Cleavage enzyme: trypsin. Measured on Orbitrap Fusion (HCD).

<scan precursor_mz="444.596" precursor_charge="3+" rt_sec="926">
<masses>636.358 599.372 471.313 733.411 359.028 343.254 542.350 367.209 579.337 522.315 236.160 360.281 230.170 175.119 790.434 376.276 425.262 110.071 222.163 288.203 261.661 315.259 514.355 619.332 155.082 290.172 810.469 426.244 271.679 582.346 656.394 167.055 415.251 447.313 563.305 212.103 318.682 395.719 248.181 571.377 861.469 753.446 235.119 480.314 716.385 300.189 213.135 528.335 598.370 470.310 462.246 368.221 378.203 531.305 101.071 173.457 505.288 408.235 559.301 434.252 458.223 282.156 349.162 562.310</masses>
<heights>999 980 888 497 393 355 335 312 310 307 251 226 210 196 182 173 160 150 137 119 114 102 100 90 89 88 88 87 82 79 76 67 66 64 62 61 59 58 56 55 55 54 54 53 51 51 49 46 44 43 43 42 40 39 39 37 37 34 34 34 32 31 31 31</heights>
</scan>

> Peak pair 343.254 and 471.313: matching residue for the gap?
The gap amounts to 128.059; the matching residue is glutamine (Q) at residue mass 128.059.

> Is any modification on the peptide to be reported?
Yes, the following: a TMT 6/10/11-plex tag on the N-terminus.

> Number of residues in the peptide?
Length: 11 residues.

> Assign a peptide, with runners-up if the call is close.
[TMT6plex]-IQAGPGGPHLR (very strong)

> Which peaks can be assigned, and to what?
101.071  immonium Q
110.071  immonium H
155.082  internal GP
175.119  y1
212.103  internal GPG
213.135  y3²⁺
230.170  tag ion
235.119  internal PH
261.661  y4²⁺
288.203  y2
290.172  y5²⁺
315.259  a1
318.682  y6²⁺
343.254  b1
349.162  internal GGPH
367.209  y7²⁺
395.719  y8²⁺
408.235  y3-NH3
425.262  y3
471.313  b2
505.288  y4-NH3
514.355  a3
522.315  y4
542.350  b3
559.301  internal PGGPHL
562.310  y5-NH3
571.377  a4
579.337  y5
582.346  b4-NH3
599.372  b4
619.332  y6-NH3
636.358  y6
716.385  y7-NH3
733.411  y7
753.446  b6
790.434  y8
810.469  b7
861.469  y9

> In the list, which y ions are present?
y1, y2, y3, y4, y5, y6, y7, y8 and y9.